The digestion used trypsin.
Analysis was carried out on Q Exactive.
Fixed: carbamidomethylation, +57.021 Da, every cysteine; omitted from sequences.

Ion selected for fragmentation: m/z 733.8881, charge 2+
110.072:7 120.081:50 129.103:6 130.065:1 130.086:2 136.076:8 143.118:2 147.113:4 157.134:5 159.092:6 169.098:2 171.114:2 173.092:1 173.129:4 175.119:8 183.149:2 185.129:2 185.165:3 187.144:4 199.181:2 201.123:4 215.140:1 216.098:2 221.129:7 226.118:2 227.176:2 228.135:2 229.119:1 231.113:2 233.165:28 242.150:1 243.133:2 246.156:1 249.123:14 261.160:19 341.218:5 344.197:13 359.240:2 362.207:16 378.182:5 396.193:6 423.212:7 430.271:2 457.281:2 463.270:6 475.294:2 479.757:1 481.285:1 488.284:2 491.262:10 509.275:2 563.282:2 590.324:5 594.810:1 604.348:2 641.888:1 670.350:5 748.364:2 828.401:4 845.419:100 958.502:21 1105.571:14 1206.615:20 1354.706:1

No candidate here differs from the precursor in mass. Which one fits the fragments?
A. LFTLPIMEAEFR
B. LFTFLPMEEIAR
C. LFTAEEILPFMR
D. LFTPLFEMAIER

Answer: B
Matched ions (b and y): 6 for A, 14 for B, 5 for C and 7 for D.

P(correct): 0.99
Identified fragments: y1 = 175.119 | y2 = 246.156 | y3 = 359.240 | y4 = 488.284 | y6 = 748.364 | y7 = 845.419 | y7++ = 423.212 | y8 = 958.502 | y8++ = 479.757 | y9 = 1105.571 | y10 = 1206.615 | b2 = 261.160 | b3 = 362.207 | b4 = 509.275 | y10-H2O++ = 594.810 | b3-H2O = 344.197 | b4-H2O = 491.262 | b5-H2O = 604.348 | a2 = 233.165 | int. IA-CO = 157.134 | int. IA = 185.129 | int. EI-CO = 215.140 | int. FT-CO = 221.129 | int. FT-H2O = 231.113 | int. EI = 243.133 | int. FT = 249.123 | int. FTF-H2O = 378.182 | int. FTF = 396.193 | imm(F) = 120.081